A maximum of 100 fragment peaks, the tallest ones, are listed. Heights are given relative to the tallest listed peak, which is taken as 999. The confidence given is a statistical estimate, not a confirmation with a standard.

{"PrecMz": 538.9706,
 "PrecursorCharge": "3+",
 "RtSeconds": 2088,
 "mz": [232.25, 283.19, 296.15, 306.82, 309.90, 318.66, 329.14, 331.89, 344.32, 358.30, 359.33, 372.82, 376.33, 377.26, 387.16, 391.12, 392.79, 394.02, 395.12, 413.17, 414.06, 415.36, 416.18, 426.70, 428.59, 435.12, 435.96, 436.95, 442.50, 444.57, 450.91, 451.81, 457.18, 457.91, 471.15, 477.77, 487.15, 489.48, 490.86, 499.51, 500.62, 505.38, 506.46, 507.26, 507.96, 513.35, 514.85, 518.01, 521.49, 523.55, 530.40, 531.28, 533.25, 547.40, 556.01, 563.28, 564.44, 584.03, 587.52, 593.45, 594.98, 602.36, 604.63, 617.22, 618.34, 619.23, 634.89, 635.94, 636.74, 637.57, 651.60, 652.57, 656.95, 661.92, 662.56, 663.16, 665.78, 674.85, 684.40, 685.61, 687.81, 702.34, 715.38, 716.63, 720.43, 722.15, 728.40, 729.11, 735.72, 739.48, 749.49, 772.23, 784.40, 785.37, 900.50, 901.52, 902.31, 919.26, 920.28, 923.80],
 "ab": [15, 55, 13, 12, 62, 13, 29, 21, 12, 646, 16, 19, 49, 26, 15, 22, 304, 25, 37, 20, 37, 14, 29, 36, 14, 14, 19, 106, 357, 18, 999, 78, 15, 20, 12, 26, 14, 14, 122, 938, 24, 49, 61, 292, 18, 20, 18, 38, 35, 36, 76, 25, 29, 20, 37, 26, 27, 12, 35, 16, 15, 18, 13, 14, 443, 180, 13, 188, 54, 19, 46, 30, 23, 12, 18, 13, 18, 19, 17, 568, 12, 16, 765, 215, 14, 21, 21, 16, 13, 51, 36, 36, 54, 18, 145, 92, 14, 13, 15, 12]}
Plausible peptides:
- FK(+229.16)LPGQPPASMGR: moderate, 75%
Fragment ions: [(358.30, "y7^2 or b4^2"), (450.91, "y9^2 or b6^2"), (499.51, "b7^2 or y10^2"), (505.38, "b2"), (556.01, "y11^2"), (618.34, "y6 or b3"), (715.38, "y7 or b4"), (900.50, "b6 or y9")]

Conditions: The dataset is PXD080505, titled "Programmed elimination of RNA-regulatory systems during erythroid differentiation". The study covers Homo sapiens and Mus musculus. Sample conditions: material: sorted blood reticulocytes; method: TMT multiplexed, SPS-MS3 with FAIMS; fraction: BPRP fraction 12. Protease used: trypsin. Ion dissociation was performed by CID. The fragment scans are low resolution (about ±0.5 m/z).